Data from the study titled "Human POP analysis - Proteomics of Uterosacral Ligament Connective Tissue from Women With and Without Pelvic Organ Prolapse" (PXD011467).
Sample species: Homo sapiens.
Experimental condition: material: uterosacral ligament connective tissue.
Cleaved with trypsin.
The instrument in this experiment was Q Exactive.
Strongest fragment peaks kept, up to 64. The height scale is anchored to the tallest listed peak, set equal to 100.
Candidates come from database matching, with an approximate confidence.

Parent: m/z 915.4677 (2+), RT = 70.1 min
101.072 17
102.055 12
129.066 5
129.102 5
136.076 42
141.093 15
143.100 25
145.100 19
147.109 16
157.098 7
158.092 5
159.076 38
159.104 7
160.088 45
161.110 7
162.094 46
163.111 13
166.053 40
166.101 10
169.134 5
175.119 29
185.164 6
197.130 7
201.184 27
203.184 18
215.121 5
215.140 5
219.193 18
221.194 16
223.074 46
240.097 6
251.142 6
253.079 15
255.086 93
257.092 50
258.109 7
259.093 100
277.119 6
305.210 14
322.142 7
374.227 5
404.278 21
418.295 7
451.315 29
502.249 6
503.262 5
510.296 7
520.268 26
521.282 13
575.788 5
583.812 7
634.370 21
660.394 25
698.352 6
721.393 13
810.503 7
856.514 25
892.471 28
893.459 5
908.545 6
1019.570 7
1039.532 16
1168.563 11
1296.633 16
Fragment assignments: {"y1 +M(ox)": 166.053, "y2 +G": 223.074, "y3 +V": 322.142, "b2 +(itraq8)-SE": 521.282, "b3 +L": 634.370, "b4 +S": 721.393, "b6 +GN": 892.471, "b7 +F": 1039.532, "b8 +E": 1168.563, "b9 +Q": 1296.633, "y2-CH4SO": 159.076, "Imm-Q": 101.072, "Imm-E": 102.055, "whole tag": 305.210}
Possible identities:
1. (itraq8)-SELSGNFEQVIVGM(ox)	0.99
Elemental formula: C72[13C]7H128N19[15N]O27S
Calculated monoisotopic mass: 1828.9184 Da
Protein: Annexin A4 (ANXA4, P09525)
Taxon: Homo sapiens
Precursor neutral mass: 1828.921 Da